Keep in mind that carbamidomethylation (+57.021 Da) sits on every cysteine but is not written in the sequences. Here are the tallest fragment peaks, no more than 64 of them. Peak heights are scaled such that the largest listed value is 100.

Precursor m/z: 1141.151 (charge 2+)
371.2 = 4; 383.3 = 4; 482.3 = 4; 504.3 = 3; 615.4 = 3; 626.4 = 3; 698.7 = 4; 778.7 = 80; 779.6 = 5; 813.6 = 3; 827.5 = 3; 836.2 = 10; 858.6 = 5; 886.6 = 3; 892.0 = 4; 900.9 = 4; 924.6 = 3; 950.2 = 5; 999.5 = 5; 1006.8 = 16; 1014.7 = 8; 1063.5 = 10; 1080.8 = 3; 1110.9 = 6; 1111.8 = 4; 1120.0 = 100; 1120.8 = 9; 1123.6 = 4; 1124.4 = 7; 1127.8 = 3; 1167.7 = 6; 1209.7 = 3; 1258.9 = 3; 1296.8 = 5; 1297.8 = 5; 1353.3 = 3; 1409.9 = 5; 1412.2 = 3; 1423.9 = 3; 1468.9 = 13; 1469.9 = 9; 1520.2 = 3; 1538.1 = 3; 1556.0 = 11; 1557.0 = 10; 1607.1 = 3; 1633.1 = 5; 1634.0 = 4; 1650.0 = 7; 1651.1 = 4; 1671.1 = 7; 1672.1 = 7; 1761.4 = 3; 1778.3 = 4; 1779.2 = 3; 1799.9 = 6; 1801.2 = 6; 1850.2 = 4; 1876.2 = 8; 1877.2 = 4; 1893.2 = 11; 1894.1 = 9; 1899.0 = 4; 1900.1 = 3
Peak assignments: y4+ = 504.3, y7+ +LLQ = 858.6, y8+ +R = 1014.7, y10+ +LM = 1258.9, y12+ +PL = 1468.9, y13+ +S = 1556.0, y13++ = 778.7, y14+ +D = 1671.1, y14++ = 836.2, y16++ +VE = 950.2, y17++ +I = 1006.8, y18++ +I = 1063.5, b3+ +(+43.01)-LII = 383.3, b4+ +V = 482.3, b7+ +EDS = 813.6, b12+ = 1423.9, b14+ +LL = 1650.0, b16+ +QD = 1893.2, y3-H2O+ = 371.2, y5-NH3+ = 615.4, y9-H2O+ = 1127.8, y13-H2O+ = 1538.1, b14-NH3+ = 1633.1, b16-NH3+ = 1876.2, y12+ 13C = 1469.9, y13+ 13C = 1557.0, b14-NH3+ 13C = 1634.0, b14+ 13C = 1651.1, y14+ 13C = 1672.1, b16-NH3+ 13C = 1877.2, b16+ 13C = 1894.1
Call: (+43.01)-LIIVEDSPLLMRLLQDELK
Certainty: probable
Modified residues: carbamylation on the N-terminus
Elemental formula: C102H177N25O31S
Share of listed intensity explained: 54%
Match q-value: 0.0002
Taxon: Bacillus subtilis
Observed mass: 2280.287 Da
Order taken from the database: P8-L9, L10-M11, E17-K19

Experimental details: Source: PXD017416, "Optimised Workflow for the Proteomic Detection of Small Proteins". The sample comes from Bacillus subtilis subsp. subtilis str. 168. Experimental condition: strain: 168 trp+; material: cells; extract: Lys-C digest; method: LTQ Orbitrap Elite, CID. These are CID spectra. Fragment tolerance: 0.5 m/z.